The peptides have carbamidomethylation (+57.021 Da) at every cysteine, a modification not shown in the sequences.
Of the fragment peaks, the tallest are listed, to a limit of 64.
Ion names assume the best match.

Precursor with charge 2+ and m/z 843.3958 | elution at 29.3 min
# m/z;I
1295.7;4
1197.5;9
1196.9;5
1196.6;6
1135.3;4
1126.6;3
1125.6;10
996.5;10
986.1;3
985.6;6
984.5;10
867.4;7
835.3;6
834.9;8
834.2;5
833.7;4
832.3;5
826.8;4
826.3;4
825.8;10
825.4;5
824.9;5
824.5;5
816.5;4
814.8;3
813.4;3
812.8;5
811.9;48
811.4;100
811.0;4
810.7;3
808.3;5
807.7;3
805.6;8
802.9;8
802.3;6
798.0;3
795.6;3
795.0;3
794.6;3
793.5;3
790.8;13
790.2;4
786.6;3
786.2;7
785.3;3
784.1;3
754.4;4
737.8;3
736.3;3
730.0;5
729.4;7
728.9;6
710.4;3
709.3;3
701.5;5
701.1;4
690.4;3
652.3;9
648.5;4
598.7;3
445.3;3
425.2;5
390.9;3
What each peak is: 425.2 -> y3 +SYR, 652.3 -> y5 +QV, 867.4 -> y7 +SK, 996.5 -> y8 +E, 1125.6 -> y9 +E, 1196.6 -> y10 +A, 1295.7 -> y11 +V, 690.4 -> b6, 802.3 -> b7-NH3, 1126.6 -> y9 isotope
Possible identities:
  M[+15.9949]NEVAEESKQVSYR (strong)
Mods: oxidation on M1; Chemical formula: C69H112N20O27S; Calculated monoisotopic mass: 1684.7726 Da; Precursor error: +2.6 ppm; Bonds covered: 7 of 13; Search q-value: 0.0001; Residues the ladder does not order: M1-E3, S8-K9, Q10-V11, S12-R14

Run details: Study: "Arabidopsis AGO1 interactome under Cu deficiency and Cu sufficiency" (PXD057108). Sample origin: Arabidopsis thaliana. Seedlings grown 12 days on Cu-sufficient or Cu-deficient plates; TST-AGO1 complexes purified on Strep-Tactin XT; short SDS-PAGE, in-gel trypsin digestion, C18 desalting; nanoLC C18 60 min gradient, Orbitrap Fusion positive DDA Top50 with CID ion-trap MS/MS. Conditions of this sample: strain: Col-0; material: seedlings; time: 12 days growth; extract: Strep-Tactin affinity purification of TST-AGO1 complexes. The proteins underwent trypsin digestion. Spectra from Orbitrap Fusion, fragmentation method CID. Fragment tolerance: 0.5 m/z.